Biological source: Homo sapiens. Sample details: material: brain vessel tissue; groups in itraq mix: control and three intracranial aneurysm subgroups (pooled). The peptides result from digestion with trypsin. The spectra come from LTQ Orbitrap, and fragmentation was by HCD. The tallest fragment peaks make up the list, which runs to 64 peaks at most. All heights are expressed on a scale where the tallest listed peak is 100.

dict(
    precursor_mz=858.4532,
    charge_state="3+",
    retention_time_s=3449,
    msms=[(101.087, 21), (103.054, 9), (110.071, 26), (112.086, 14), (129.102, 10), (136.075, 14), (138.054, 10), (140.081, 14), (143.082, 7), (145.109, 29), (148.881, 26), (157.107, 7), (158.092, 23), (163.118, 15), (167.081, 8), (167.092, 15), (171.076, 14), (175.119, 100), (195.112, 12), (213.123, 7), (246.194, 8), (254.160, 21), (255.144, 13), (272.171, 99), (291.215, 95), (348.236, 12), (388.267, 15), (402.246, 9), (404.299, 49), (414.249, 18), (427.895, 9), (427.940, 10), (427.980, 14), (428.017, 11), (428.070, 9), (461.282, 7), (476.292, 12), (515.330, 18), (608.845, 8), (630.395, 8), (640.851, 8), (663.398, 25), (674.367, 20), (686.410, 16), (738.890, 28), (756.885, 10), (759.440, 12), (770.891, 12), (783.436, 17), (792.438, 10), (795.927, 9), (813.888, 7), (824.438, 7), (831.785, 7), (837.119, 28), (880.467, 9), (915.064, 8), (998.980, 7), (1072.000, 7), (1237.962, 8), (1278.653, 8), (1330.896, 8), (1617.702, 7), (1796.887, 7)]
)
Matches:
* [+144.1021]-AM[+15.9949]K[+144.1021]DEEK[+144.1021]MELQEMQLK[+144.1021] 45%
* [+144.1021]-AM[+15.9949]K[+144.1021]DEEK[+144.1021]MEIQEMQLK[+144.1021] 45%
Peak annotations for the leading candidate: 145.109: whole tag, 291.215: y1, 404.299: y2, 515.330: y3-17, 640.851: b7(2+), 663.398: y4, 686.410: b4-64, 770.891: b9(2+), 783.436: y10(2+), 792.438: y5, 837.119: parent-64(3+)